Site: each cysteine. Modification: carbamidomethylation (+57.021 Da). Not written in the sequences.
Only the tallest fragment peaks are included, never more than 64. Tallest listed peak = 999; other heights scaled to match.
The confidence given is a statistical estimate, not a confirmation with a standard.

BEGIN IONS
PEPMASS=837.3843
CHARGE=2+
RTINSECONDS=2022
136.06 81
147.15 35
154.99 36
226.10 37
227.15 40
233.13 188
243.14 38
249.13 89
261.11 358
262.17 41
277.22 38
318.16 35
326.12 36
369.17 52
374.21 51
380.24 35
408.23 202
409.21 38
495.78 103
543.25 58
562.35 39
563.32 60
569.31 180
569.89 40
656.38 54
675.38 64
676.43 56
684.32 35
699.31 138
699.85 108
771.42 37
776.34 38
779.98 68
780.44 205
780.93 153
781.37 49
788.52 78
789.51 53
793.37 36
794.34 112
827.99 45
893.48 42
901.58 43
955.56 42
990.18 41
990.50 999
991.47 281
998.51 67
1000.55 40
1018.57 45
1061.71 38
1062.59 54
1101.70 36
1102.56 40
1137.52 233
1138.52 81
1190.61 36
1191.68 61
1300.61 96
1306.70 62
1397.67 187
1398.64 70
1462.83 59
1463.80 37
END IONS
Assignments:
| m/z | ion |
|---|---|
| 563.32 | y4 |
| 794.34 | y6 |
| 893.48 | y7 |
| 990.50 | y8 |
| 495.78 | y8++ |
| 1137.52 | y9 |
| 569.31 | y9++ |
| 1300.61 | y10 |
| 1397.67 | y11 |
| 699.31 | y11++ |
| 277.22 | b2 |
| 374.21 | b3 |
| 684.32 | b5 |
| 776.34 | y6-H2O |
| 249.13 | a2 |
| 656.38 | a5 |
| 991.47 | y8 iso1 |
| 1138.52 | y9 iso1 |
| 1398.64 | y11 iso1 |
Call: YLPYFPVCANCNR, probability 0.99
Modifications: only the fixed ones
Chemical formula: C75H108N20O20S2
Monoisotopic mass: 1672.7490 Da
Error: +3.0 ppm
Intensity explained: 49%
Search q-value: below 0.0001
Species: Nitrosopumilus maritimus
Stretches of unproven order: Y1-L2, C8-A9, N10-R13

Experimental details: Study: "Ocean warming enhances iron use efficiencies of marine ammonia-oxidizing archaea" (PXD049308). The biological source of the sample is Nitrosopumilus maritimus SCM1. Experimental condition: strain: SCM1; material: whole cells; medium: trace metal clean medium with 1 mM ammonia. Digestion: trypsin. Mass spectrometer used: Orbitrap Fusion. Expect fragment mass errors of up to 0.5 m/z.